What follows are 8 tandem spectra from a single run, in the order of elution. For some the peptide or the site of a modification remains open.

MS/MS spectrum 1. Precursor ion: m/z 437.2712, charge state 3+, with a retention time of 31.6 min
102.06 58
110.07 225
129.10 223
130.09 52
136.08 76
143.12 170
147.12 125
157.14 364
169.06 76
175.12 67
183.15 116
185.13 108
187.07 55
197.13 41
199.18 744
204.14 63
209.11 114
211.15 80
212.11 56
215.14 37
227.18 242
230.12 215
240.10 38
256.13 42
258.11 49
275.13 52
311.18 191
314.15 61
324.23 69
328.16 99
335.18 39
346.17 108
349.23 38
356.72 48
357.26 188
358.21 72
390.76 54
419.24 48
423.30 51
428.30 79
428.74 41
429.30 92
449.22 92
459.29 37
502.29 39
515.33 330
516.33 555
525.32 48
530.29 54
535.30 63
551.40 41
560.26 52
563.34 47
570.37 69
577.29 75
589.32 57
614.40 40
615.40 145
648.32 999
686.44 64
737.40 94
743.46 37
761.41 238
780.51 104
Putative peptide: ALAHHPLLVKPN
Estimated confidence: likely
Annotated peaks: 110.07 immonium H, 157.14 a2, 185.13 b2, 212.11 y2-18, 230.12 y2, 358.21 y3, 390.76 y7(2+), 459.29 y8(2+), 502.29 a5, 530.29 b5, 563.34 y10(2+), 570.37 y5, 780.51 y7

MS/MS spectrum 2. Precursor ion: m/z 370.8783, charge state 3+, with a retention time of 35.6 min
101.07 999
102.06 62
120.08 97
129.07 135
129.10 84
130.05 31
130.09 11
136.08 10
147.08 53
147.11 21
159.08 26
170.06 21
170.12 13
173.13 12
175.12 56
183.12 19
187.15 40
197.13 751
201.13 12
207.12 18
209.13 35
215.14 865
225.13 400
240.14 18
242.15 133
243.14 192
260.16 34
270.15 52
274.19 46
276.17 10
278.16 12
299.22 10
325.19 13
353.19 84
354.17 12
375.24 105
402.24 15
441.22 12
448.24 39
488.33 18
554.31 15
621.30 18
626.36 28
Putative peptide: FKETDLTVR isolated at M+2
Estimated confidence: likely
Annotated peaks: 102.06 immonium E, 120.08 immonium F, 175.12 y1, 274.19 y2, 276.17 b2, 375.24 y3, 488.33 y4, 621.30 b5

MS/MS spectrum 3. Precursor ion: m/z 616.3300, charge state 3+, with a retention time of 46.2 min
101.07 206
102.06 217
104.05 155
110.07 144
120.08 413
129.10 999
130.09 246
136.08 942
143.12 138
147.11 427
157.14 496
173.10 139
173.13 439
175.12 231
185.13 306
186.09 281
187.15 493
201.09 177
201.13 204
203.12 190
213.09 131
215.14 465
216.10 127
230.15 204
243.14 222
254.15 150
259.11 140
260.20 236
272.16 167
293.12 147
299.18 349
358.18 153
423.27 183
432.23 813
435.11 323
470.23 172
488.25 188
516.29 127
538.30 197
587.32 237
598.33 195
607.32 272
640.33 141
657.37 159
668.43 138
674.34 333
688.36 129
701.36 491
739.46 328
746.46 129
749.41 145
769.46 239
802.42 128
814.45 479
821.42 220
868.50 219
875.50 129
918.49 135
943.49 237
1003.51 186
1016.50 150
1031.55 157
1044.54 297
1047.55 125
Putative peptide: TKSGNVSQTELYDYLK isolated at M+1
Estimated confidence: very likely
Modifications: none; Bonds covered: 11 of 15; Taxon: Brochothrix thermosphacta
Annotated peaks: 101.07 immonium Q, 102.06 immonium E, 129.10 y1-18, 130.09 y1-17, 136.08 immonium Y, 147.11 y1, 230.15 b2, 259.11 int(SGN), 260.20 y2, 299.18 b3-18, 358.18 int(SGNV), 423.27 y3, 488.25 b5, 538.30 y4, 587.32 b6, 701.36 y5, 802.42 b8, 814.45 y6, 943.49 y7, 1044.54 y8

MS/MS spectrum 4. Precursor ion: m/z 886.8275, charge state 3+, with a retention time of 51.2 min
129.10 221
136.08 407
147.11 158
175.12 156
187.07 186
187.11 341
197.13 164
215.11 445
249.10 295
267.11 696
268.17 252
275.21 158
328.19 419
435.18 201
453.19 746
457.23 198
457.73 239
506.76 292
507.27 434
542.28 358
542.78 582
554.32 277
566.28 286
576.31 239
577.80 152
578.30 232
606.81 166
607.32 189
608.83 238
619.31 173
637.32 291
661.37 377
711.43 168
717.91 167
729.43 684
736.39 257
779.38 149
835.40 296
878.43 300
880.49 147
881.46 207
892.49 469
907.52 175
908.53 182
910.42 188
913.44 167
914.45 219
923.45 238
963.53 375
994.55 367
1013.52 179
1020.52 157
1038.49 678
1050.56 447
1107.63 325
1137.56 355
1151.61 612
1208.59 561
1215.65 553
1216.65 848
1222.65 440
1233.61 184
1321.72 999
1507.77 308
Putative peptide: DVILNRPIADVDIATSAYPEEVKK isolated at M+2
Estimated confidence: near certain
Modifications: none; Bonds covered: 13 of 23; Taxon: Brochothrix thermosphacta
Annotated peaks: 129.10 y1-18, 136.08 immonium Y, 147.11 y1, 187.11 a2, 215.11 b2, 275.21 y2, 328.19 b3, 554.32 b10(2+), 576.31 y10(2+), 661.37 b12(2+), 711.43 b6, 717.91 b13(2+), 729.43 y6, 880.49 precursor-17(3+), 892.49 y7, 963.53 y8, 1050.56 y9, 1107.63 b10, 1151.61 y10, 1222.65 y11

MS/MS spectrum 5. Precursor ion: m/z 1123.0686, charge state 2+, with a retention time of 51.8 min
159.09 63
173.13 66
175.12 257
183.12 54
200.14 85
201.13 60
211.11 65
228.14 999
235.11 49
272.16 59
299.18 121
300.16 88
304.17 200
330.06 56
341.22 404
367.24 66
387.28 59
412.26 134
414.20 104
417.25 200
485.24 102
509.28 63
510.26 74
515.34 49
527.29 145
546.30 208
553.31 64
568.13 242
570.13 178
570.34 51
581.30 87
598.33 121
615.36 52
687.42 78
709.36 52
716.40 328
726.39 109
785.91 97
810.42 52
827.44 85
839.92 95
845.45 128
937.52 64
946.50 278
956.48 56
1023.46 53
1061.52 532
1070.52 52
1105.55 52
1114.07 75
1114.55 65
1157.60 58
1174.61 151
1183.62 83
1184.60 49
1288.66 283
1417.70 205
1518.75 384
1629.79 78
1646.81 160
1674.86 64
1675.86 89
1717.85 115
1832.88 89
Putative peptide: LNIADAQTENIDTEGLEIER isolated at M+1
Estimated confidence: near certain
Modifications: none; Bonds covered: 17 of 19
Annotated peaks: 175.12 y1, 200.14 a2, 211.11 b2-17, 228.14 b2, 299.18 int(NIA), 300.16 int(IAD), 304.17 y2, 341.22 b3, 412.26 b4, 414.20 int(NIAD), 417.25 y3, 509.28 b5-18, 510.26 b5-17, 527.29 b5, 546.30 y4, 570.34 a6, 581.30 b6-17, 598.33 b6, 709.36 b7-17, 716.40 y6, 726.39 b7, 810.42 b8-17, 827.44 b8, 845.45 y7, 946.50 y8, 956.48 b9, 1061.52 y9, 1070.52 b10, 1174.61 y10, 1183.62 b11, 1288.66 y11, 1417.70 y12, 1518.75 y13, 1629.79 y14-17, 1646.81 y14, 1717.85 y15, 1832.88 y16

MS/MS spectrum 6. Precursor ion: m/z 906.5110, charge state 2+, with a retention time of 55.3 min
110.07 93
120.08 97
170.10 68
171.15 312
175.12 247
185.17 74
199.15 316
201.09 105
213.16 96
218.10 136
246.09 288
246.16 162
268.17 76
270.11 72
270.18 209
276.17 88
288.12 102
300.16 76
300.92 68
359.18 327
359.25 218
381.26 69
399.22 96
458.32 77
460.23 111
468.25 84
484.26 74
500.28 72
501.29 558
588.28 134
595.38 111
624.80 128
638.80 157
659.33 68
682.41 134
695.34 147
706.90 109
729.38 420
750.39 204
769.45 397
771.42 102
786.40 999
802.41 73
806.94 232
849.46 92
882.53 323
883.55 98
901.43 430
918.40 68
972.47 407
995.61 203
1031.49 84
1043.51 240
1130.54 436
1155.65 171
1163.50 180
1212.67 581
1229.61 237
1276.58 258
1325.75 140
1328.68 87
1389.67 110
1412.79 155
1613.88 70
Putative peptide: VVAESLGC[+57.0215]LLSSHVIAR isolated at M+1
Estimated confidence: near certain
Modifications: carbamidomethylation on C8; Bonds covered: 15 of 16; Taxon: Brochothrix thermosphacta
Annotated peaks: 110.07 immonium H, 171.15 a2, 175.12 y1, 199.15 b2, 246.16 y2, 270.11 int(AES-18), 270.18 b3, 288.12 int(AES), 300.16 int(VAE), 359.25 y3, 458.32 y4, 468.25 b5-18, 595.38 y5, 682.41 y6, 706.90 y13(2+), 769.45 y7, 771.42 y14(2+), 806.94 y15(2+), 882.53 y8, 995.61 y9, 1155.65 y10, 1212.67 y11, 1325.75 y12, 1412.79 y13

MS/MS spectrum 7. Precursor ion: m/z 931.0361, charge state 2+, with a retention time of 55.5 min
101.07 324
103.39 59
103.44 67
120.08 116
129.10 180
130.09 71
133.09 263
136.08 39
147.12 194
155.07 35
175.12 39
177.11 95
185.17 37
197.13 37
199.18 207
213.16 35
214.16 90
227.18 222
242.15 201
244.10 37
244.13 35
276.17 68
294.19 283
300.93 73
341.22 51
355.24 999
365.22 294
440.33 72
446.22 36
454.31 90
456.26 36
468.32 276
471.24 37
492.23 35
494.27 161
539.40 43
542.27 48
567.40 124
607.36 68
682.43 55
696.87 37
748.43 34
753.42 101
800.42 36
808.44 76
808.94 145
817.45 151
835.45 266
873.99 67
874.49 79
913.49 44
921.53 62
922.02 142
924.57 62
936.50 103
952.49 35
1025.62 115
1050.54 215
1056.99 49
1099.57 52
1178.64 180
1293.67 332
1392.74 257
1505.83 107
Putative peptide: LLQIVDKNTPMLEAFK isolated at M+1
Estimated confidence: near certain
Modifications: none; Bonds covered: 14 of 15; Taxon: Brochothrix thermosphacta
Annotated peaks: 101.07 immonium Q, 120.08 immonium F, 129.10 y1-18, 130.09 y1-17, 147.12 y1, 185.17 int(IV-28), 199.18 a2, 213.16 int(IV), 214.16 int(LQ-28), 227.18 b2, 242.15 int(LQ), 244.13 int(DK), 276.17 y2-18, 294.19 y2, 341.22 int(QIV), 355.24 b3, 365.22 y3, 440.33 a4, 454.31 int(LQIV), 468.32 b4, 471.24 int(PMLE), 494.27 y4, 539.40 a5, 542.27 int(PMLEA), 567.40 b5, 607.36 y5, 696.87 y12(2+), 748.43 b13(2+), 753.42 y13(2+), 808.44 y14-18(2+), 808.94 y14-17(2+), 817.45 y14(2+), 835.45 y7, 873.99 y15(2+), 874.49 y15(2+) 13C, 921.53 precursor-18(2+), 922.02 precursor-17(2+), 924.57 b8, 936.50 y8, 1025.62 b9, 1050.54 y9, 1178.64 y10, 1293.67 y11, 1392.74 y12, 1505.83 y13

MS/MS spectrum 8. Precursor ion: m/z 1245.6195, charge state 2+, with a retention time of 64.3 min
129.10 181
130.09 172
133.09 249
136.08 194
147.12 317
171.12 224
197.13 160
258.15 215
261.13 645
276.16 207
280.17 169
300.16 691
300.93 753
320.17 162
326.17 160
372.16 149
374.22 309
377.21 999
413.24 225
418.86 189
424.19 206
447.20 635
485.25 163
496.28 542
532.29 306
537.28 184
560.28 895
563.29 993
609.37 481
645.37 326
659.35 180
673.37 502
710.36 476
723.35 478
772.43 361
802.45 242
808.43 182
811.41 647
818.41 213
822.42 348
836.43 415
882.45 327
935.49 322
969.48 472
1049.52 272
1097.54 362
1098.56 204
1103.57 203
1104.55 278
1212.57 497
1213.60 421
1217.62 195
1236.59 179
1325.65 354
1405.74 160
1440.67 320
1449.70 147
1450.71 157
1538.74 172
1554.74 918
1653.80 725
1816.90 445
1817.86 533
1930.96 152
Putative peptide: IGELM[+15.9949]LYVNDLDQSATFWTEK isolated at M+1
Estimated confidence: near certain
Modifications: oxidation on M5; Bonds covered: 19 of 20; Taxon: Brochothrix thermosphacta
Annotated peaks: 129.10 y1-18, 130.09 y1-17, 136.08 immonium Y, 147.12 y1, 171.12 b2, 258.15 y2-18, 261.13 int(LM[+15.9949]), 276.16 y2, 300.16 b3, 374.22 int(LM[+15.9949]L), 377.21 y3, 413.24 b4, 424.19 int(M[+15.9949]LY), 447.20 int(GELM[+15.9949]), 496.28 b5-64, 532.29 a5, 537.28 int(LM[+15.9949]LY), 560.28 b5, 563.29 y4, 609.37 b6-64, 645.37 a6, 673.37 b6, 710.36 y5, 772.43 b7-64, 808.43 a7, 811.41 y6, 818.41 b7-18, 836.43 b7, 882.45 y7, 935.49 b8, 969.48 y8, 1097.54 y9, 1212.57 y10, 1236.59 precursor-17(2+), 1325.65 y11, 1440.67 y12, 1554.74 y13, 1653.80 y14

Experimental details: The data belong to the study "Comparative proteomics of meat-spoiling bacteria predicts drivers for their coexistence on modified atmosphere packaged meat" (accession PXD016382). Conditions of this sample: material: bacterial cells; medium: meat simulation medium; time: exponential growth phase. Proteins were digested with trypsin. Acquisition: HCD on Q Exactive HF-X.